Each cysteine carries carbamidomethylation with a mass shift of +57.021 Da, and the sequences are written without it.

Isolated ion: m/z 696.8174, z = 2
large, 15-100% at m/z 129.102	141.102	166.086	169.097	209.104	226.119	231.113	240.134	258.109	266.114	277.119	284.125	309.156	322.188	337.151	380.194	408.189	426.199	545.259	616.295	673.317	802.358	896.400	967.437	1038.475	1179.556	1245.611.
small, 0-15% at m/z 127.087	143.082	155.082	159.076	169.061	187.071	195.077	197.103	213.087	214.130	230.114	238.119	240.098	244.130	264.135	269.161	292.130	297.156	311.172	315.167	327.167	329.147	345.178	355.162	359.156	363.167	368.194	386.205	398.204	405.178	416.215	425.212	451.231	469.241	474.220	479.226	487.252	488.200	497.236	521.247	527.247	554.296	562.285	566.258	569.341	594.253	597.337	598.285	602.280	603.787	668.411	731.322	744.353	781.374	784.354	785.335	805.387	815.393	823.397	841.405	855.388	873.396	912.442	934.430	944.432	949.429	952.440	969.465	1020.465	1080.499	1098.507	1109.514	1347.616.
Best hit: EGPAAADKTEQEF, probability 99%
Formula: C59H89N15O24; Monoisotopic mass: 1391.6205 Da; Precursor mass error: -0.2 ppm; Matched intensity: 64%; Bond coverage: 9 of 12; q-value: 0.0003; Precursor neutral mass: 1391.620 Da
Matched peaks: GP-CO internal 127.09; PA-CO internal 141.10; AA internal 143.08; GP internal 155.08; a2 159.08; y1 166.09; b2-H2O 169.06; PA internal 169.10; b2 187.07; GPA internal 226.12; EQ-CO internal 230.11; EQ-H2O internal 240.10; PAA internal 240.13; DK internal 244.13; EQ internal 258.11; b3-H2O 266.11; y2-H2O 277.12; b3 284.13; GPAA internal 297.16; PAAA internal 311.17; ADK internal 315.17; a4 327.17; AAAD internal 329.15; b4-H2O 337.15; DKT internal 345.18; b4 355.16; TEQ internal 359.16; AADK internal 386.21; a5 398.20; y3-H2O 405.18; b5-H2O 408.19; ADKT internal 416.22; b5 426.20; a6 469.24; DKTE internal 474.22; b6-H2O 479.23; KTEQ internal 487.25; TEQE internal 488.20; b6 497.24; PAAADK internal 554.30; b7-H2O 594.25; y11 2+ 603.79; y6 781.37; b9-H2O 823.40; b9 841.41; y7 896.40; y8-H2O 949.43; b10-H2O 952.44; y8 967.44; y9-H2O 1020.47; y9 1038.48; b11-H2O 1080.50; b11 1098.51; y10 1109.51

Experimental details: The sample was sourced from Caenorhabditis elegans. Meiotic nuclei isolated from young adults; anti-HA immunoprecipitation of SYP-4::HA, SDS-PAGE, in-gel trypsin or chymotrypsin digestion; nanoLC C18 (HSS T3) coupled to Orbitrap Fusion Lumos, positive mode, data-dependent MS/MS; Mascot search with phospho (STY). The sample: strain: syp-4::ha(ie29); gfp::cosa-1(meIs8); genotype: HA-tagged SYP-4, GFP-tagged COSA-1; material: meiotic nuclei from germline; time: young adult (48 hours after L1); medium: peptone-enriched nematode growth medium with E. coli OP50; treatment: bait: anti-HA antibody (SYP-4::HA); extract: anti-HA immunoprecipitation, in-gel digestion. Protease for the digest: chymotrypsin.